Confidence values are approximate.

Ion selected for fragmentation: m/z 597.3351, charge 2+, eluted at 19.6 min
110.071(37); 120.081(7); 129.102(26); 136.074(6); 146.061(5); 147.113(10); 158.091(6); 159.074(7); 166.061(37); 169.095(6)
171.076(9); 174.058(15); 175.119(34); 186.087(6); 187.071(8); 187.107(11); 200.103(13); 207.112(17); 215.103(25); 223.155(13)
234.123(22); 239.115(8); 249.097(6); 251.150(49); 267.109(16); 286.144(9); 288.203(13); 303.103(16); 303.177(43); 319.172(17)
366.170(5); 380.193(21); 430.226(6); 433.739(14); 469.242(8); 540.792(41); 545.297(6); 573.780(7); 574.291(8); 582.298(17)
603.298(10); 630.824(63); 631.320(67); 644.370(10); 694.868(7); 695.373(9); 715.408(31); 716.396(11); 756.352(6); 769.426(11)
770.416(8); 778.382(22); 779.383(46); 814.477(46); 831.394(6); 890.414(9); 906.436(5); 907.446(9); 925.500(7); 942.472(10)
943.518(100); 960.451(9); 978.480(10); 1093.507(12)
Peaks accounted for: 943.518 y8, 251.150 b2, 814.477 y7, 540.792 y9 2+, 110.071 immonium H, 175.119 y1, 715.408 y6, 380.193 b3, 223.155 a2, 288.203 y2, 644.370 y5, 925.500 y8-H2O, 158.091 y1-NH3
First choice: IHEVAVQELR 99%
Modifications: none; Monoisotopic mass: 1192.6564 Da; Precursor error: -0.6 ppm; Share of listed intensity explained: 35%; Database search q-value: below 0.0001; Protein: Myosin heavy chain 14 (MYH14, A0AAA9S4Q7); Position in protein: 1301-1310; Species: Bos taurus; Observed mass: 1192.656 Da; Order not shown by the fragments: V6-E8

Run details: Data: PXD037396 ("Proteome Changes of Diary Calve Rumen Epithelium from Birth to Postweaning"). Source species: Bos taurus. Recorded for this sample: strain: Holstein; material: rumen epithelium. The sample was digested using trypsin. Fragmentation: HCD; instrument: Q Exactive HF.